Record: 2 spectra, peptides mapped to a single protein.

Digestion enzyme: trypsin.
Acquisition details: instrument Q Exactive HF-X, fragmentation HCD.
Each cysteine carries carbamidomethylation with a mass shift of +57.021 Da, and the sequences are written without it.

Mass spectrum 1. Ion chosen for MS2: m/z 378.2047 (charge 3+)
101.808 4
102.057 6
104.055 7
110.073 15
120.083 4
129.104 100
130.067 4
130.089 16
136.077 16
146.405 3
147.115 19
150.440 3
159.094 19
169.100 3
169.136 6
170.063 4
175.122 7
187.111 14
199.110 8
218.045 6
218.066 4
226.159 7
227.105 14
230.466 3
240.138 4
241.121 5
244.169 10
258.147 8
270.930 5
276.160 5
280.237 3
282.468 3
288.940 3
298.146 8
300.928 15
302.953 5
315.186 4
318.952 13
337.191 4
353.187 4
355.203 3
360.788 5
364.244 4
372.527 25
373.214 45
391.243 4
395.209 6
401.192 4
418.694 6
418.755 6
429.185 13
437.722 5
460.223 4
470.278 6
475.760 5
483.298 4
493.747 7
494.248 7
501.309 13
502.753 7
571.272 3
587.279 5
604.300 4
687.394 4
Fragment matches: 102.06: E immonium | 104.06: M immonium | 129.10: y1-H2O | 130.07: y2-NH3++ | 130.09: y1-NH3 | 147.12: y1 | 159.09: W immonium | 187.11: y3++ | 240.14: b2-H2O | 241.12: b2-NH3 | 258.15: b2 | 276.16: y2 | 298.15: b3-NH3 | 355.20: y3-H2O | 372.53: precursor-NH3+++ | 373.21: y3 | 429.19: b4-NH3 | 483.30: y4-H2O | 493.75: b8++ | 494.25: y8-NH3++ | 501.31: y4 | 502.75: y8++ | 687.39: y5
Top hit: KEGMWKPEK [99%]

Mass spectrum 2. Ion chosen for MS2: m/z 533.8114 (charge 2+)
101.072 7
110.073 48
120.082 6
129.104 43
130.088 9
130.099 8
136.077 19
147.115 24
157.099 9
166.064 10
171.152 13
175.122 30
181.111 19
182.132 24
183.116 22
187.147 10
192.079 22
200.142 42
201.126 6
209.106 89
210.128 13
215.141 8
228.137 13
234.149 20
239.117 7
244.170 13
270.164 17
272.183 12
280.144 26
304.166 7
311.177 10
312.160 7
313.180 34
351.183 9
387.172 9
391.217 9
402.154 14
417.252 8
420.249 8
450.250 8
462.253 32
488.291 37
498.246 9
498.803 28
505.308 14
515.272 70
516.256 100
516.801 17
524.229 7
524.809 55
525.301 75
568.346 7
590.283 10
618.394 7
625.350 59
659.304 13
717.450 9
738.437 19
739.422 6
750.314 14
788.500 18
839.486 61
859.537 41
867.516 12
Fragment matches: 101.07: a1 | 110.07: H immonium | 175.12: y1 | 200.14: a2 | 210.13: b2-H2O | 228.14: b2 | 304.17: y2 | 311.18: b3-H2O | 312.16: b3-NH3 | 313.18: y5++ | 417.25: y3 | 420.25: y7++ | 488.29: y4 | 524.81: precursor-H2O++ | 525.30: precursor-NH3++ | 625.35: y5 | 738.44: y6 | 839.49: y7
Top hit: QVTIHALER [99%]

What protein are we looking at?
tRNA pseudouridine synthase B (truB, A0A2X0QRZ1, Brochothrix thermosphacta).

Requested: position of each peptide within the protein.
QVTIHALER (144-152), KEGMWKPEK (292-300).

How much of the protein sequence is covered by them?
6% of the sequence (18 out of 309 residues).